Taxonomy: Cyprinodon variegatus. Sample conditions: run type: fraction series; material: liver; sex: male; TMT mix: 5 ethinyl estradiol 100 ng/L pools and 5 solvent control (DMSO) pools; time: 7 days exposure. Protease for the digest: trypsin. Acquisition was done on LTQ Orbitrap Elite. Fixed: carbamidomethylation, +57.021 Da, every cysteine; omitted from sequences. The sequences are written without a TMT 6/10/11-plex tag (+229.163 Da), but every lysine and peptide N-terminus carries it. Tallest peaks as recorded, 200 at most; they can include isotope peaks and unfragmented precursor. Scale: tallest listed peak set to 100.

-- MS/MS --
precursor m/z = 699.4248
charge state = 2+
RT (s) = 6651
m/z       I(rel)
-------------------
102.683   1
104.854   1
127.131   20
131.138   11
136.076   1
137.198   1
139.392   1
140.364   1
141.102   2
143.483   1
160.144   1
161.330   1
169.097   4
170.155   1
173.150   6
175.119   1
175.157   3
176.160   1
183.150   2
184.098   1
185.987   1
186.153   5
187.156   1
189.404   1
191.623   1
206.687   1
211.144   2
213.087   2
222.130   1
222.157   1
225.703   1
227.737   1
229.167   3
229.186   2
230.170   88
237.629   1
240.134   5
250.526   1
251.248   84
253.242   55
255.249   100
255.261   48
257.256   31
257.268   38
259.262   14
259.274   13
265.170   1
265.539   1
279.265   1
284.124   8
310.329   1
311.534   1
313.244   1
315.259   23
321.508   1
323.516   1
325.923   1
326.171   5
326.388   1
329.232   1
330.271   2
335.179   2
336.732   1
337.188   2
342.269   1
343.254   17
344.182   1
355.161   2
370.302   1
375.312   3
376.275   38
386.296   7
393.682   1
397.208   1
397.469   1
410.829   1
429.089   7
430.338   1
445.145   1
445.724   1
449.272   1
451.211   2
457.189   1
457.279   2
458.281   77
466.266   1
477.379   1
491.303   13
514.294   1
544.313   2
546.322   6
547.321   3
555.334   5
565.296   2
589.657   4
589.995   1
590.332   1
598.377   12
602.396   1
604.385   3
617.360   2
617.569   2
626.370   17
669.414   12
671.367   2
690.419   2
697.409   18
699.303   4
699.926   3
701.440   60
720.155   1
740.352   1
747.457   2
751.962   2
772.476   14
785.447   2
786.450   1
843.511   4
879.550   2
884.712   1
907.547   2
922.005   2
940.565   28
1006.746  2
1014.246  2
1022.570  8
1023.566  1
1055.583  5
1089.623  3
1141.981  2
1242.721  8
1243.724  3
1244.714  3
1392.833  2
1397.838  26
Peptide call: IDPAAPLDK
Probability: 99%
Modifications: only the fixed ones
Elemental formula: C58[13C]8H110N12[15N]2O18
Mass error: +1.3 ppm
Matched intensity: 49%
Neutral mass: 1396.835 Da
Interpreted peaks:
  127.131 reporter ion
  131.138 reporter ion
  230.170 whole tag
  240.134 int PAA
  284.124 int DPA
  315.259 a1
  326.171 int PLD
  337.188 int PAAP
  343.254 b1
  355.161 int DPAA
  376.275 y1
  397.208 int APLD
  458.281 b2
  491.303 y2
  555.334 b3
  565.296 int PAAPLD
  598.377 a4
  604.385 y3
  626.370 b4
  669.414 a5
  690.419 prec-H2O^2+
  697.409 b5
  701.440 y4
  772.476 y5
  843.511 y6
  879.550 a7
  907.547 b7
  940.565 y7
  1022.570 b8
  1023.566 b8 isotope
  1055.583 y8
  1397.838 prec